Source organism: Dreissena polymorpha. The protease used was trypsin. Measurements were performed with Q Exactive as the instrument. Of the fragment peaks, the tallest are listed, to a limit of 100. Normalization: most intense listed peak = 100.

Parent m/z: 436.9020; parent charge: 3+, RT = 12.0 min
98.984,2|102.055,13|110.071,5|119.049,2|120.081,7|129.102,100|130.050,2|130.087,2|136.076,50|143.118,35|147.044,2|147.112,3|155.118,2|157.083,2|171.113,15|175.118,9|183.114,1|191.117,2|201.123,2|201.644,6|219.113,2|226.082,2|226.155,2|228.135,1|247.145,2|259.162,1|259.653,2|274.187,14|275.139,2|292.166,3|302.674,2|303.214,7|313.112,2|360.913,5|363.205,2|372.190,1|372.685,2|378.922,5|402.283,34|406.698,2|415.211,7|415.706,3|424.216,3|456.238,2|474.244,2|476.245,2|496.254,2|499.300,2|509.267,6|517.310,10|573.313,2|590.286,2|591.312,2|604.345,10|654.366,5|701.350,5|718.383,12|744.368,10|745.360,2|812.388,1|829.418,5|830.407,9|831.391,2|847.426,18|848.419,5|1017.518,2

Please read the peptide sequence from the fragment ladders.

The neutral mass calculated from the precursor m/z 436.9020 and charge 3+ is 1307.684 Da.

In the y series, reading runs from the C-terminus and begins at water plus a proton (19.018):
y1 147.112: +128.094 = K
y2 303.214: +156.102 = R
y3 402.283: +99.069 = V
y4 517.310: +115.027 = D
y5 604.345: +87.035 = S
y6 718.383: +114.038 = N
y7 847.426: +129.043 = E
y9 1017.518: +170.092 = a gap (could be A + V, or G + L/I, in either order)
Spacing between the final y ion and MH+: 291.17 = a gap (could be K + Y, in either order)

Start at 1.007 (a proton) and follow the b series from the N-terminus:
b2 292.166: +291.159 = a gap (could be K + Y, in either order)
b3 363.205: +71.039 = A
b5 591.312: +228.107 = a gap (could be D + L/I, or E + V, or M + P, in either order)

Joining the ladders at b 363.205 and y 847.426: 99.07 = V

So far the sequence reads <291.159>AVENSDVRK, with masses in place of the unread parts.

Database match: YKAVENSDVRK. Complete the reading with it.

Gap 291.159 -> YK (291.158)
Peptide mass: 1307.683 Da (calculated).

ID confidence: high, 99%
Annotated peaks:
- immonium E, 102.055
- y(1)-H2O, 129.102
- y(1)-NH3, 130.087
- immonium Y, 136.076
- internal AV-CO, 143.118
- y(1), 147.112
- internal AV, 171.113
- y(3)++, 201.644
- y(4)++, 259.162
- b(2)-NH3, 275.139
- b(2), 292.166
- y(5)++, 302.674
- y(2), 303.214
- b(3), 363.205
- y(3), 402.283
- y(7)-H2O++, 415.211
- y(7)-NH3++, 415.706
- y(7)++, 424.216
- y(4)-H2O, 499.300
- y(9)++, 509.267
- y(4), 517.310
- y(10)++, 573.313
- b(5), 591.312
- y(5), 604.345
- y(6)-NH3, 701.350
- y(6), 718.383
- y(7)-H2O, 829.418
- y(7)-NH3, 830.407
- y(7), 847.426
- y(9), 1017.518